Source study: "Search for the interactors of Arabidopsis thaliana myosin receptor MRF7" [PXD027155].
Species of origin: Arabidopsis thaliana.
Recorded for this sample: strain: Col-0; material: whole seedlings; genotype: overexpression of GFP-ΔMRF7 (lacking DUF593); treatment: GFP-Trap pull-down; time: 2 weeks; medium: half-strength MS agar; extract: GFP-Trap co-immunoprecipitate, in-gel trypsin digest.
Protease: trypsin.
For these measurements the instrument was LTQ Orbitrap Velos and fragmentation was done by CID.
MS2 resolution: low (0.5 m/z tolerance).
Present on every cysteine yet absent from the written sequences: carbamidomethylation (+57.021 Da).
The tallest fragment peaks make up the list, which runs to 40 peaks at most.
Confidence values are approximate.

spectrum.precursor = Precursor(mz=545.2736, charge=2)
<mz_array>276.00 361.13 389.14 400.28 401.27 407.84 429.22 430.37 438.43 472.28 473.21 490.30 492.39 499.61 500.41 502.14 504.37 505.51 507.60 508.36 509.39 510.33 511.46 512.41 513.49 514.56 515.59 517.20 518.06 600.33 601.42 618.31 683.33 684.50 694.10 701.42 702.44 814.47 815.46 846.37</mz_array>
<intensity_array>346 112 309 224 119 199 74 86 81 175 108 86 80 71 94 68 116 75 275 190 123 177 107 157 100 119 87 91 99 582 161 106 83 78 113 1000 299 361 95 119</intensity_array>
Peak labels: [(400.28, "y3"), (600.33, "y5"), (701.42, "y6"), (814.47, "y7"), (407.84, "y7^2"), (276.00, "b2"), (389.14, "b3"), (490.30, "b4"), (846.37, "b7"), (683.33, "y6-18"), (361.13, "a3"), (472.28, "b4-18 or b8^2"), (601.42, "y5 M+1"), (702.44, "y6 M+1"), (815.46, "y7 M+1")]
Possible peptides:
1. CDITAERPK (0.99)
Modified residues: only the fixed ones | Formula: C44H76N14O16S | Calculated monoisotopic mass: 1088.5284 Da | Mass error: +3.9 ppm